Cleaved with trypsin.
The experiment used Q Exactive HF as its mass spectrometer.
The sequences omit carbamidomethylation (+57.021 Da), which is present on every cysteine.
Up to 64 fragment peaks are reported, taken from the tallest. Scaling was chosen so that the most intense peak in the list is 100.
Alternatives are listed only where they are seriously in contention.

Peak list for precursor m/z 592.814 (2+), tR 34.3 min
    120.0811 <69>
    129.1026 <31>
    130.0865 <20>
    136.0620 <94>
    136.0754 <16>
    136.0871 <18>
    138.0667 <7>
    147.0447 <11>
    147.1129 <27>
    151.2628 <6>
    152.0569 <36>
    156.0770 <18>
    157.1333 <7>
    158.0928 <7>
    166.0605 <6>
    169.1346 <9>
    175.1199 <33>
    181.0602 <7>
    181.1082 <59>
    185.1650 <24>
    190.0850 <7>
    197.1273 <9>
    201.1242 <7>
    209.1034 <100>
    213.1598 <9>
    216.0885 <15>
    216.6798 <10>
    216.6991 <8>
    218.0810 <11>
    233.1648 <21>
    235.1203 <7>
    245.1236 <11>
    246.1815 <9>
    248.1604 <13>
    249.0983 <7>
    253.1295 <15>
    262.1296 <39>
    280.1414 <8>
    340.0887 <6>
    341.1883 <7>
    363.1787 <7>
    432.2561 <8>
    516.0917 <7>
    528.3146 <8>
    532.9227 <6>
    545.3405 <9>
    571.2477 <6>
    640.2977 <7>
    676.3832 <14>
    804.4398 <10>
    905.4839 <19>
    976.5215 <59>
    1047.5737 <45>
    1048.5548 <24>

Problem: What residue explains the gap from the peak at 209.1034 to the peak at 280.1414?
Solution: Peak-to-peak difference 71.0380; matches alanine (A), residue mass 71.0371.

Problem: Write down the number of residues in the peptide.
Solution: It has 11 residues.

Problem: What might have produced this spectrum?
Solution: HAATQMLGISR
Posterior probability: 99%

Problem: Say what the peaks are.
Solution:
175.1199: y1 +R
432.2561: y4 +GIS
545.3405: y5 +L
676.3832: y6 +M
804.4398: y7 +Q
905.4839: y8 +T
976.5215: y9 +A
1047.5737: y10 +A
209.1034: b2 +HA
280.1414: b3 +A
640.2977: b6 +TQM
158.0928: y1-NH3
245.1236: y2-NH3
528.3146: y5-NH3
262.1296: b3-H2O
363.1787: b4-H2O
181.1082: a2
201.1242: int(IS)

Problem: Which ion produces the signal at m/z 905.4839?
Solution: The peak at m/z 905.4839 is assigned to y8, which represents the last 8 residues (TQMLGISR), charge 1+.

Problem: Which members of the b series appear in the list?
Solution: b2, b3 and b6.